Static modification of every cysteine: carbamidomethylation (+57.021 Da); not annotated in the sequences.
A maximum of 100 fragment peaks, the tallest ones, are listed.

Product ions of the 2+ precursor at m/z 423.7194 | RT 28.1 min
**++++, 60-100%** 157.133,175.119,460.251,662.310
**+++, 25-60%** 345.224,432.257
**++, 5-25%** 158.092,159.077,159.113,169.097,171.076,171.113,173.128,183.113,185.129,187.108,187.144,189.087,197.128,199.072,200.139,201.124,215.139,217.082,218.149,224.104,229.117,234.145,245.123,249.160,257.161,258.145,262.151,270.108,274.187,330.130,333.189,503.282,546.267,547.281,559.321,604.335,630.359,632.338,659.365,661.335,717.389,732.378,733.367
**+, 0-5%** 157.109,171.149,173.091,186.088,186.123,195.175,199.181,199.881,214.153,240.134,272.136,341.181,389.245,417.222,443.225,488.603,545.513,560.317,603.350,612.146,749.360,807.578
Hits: {"ESAVDAVR": "confident"}
Elemental formula: C34H59N11O14; Mass error: -0.1 ppm; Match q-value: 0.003; Residues whose order the peaks leave open: none
Ions assigned:
y1: 175.119
y4: 460.251
y3: 345.224
y5: 559.321
y6: 630.359
y1-NH3: 158.092
b2-H2O: 199.072
int. SAV: 258.145
y2: 274.187
y7: 717.389
a2: 189.087
b2: 217.082
y2-NH3: 257.161
b3-H2O: 270.108
int. SAV-H2O: 240.134
y4-NH3: 443.225
y1-H2O: 157.109

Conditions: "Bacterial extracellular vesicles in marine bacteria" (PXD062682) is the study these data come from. Experimental condition: organism: marine metagenome; setting: surface seawater, about 6 m depth, South Pacific Ocean. The digesting enzyme was trypsin. The instrument was Q Exactive HF, and the fragmentation method was HCD.